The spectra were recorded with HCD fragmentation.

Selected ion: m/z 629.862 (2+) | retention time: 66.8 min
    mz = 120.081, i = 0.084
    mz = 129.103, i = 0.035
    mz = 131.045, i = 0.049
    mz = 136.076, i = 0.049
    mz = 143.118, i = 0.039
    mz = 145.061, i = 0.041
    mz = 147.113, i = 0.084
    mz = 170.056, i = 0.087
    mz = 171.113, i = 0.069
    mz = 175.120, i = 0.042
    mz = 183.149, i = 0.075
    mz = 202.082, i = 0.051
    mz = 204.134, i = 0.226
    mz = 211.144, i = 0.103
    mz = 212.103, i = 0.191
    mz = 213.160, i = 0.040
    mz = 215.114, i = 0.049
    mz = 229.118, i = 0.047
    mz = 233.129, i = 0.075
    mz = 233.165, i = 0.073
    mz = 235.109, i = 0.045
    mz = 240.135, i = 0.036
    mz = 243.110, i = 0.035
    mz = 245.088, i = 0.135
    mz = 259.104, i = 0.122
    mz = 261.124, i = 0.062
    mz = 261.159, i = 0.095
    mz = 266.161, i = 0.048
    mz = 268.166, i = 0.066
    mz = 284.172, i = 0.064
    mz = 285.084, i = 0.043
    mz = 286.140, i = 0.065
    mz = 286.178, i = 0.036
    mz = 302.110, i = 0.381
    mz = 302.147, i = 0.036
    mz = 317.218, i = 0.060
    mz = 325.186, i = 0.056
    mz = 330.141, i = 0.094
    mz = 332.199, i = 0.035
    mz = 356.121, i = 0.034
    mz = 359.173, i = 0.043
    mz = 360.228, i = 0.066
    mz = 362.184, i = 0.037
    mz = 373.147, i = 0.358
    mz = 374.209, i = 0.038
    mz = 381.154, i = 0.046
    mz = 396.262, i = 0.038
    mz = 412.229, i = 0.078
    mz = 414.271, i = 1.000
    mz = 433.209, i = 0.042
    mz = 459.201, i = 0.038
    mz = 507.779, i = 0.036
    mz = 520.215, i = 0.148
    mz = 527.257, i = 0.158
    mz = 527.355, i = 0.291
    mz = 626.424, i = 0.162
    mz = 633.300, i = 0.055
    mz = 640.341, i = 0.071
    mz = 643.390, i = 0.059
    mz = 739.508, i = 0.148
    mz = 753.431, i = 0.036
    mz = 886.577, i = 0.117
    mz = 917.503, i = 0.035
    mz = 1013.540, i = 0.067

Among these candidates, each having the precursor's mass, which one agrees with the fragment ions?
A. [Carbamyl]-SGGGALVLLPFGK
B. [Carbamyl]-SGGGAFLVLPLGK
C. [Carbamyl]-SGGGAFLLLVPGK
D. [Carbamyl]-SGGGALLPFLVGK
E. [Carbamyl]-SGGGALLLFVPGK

It's B: [Carbamyl]-SGGGAFLVLPLGK.

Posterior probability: 99%
Assignments:
imm. F 120.081
y(1)-H2O+ 129.103
b(1)+ 131.045
internal LG-CO 143.118
y(1)+ 147.113
b(2)-H2O+ 170.056
internal LG 171.113
internal LP-CO 183.149
y(2)+ 204.134
internal LP 211.144
internal LV 213.160
internal FL-CO 233.165
internal GGGA 243.110
b(3)+ 245.088
internal FL 261.159
internal PLG 268.166
b(4)+ 302.110
y(3)+ 317.218
internal AFL 332.199
internal FLV 360.228
b(5)+ 373.147
y(4)-H2O+ 396.262
y(4)+ 414.271
b(6)+ 520.215
y(5)+ 527.355
y(6)+ 626.424
b(7)+ 633.300
y(7)+ 739.508
y(8)+ 886.577